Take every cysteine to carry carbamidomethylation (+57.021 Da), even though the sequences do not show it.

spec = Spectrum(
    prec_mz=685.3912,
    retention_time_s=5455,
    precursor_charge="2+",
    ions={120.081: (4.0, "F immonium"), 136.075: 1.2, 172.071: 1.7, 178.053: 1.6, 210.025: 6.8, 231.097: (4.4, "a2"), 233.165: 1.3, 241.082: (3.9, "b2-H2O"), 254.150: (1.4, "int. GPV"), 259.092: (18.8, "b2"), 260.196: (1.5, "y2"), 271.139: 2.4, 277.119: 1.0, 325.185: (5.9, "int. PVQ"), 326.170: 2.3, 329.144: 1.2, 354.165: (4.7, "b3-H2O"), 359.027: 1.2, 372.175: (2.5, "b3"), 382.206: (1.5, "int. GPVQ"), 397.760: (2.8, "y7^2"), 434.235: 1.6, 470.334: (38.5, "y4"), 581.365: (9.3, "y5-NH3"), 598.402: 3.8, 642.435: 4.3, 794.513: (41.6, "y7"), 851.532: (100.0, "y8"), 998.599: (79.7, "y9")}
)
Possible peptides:
  EEIFGPVQPILK (99%)
Mods: none; Molecular formula: C65H104N14O18; Monoisotopic mass: 1368.7653 Da; Intensity explained: 91%; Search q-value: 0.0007; Source protein: Retinaldehyde dehydrogenase 3 (ALDH1A3, P47895); Species: Homo sapiens; Observed mass: 1368.768 Da

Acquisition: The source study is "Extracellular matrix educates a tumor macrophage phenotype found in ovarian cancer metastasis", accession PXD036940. Derived from Homo sapiens. Sample details: clinical group: ovarian cancer metastasis; extract: ECM enrichment, urea solubilization, trypsin digest. The enzyme used for digestion was trypsin. The mass spectrometer was Q Exactive.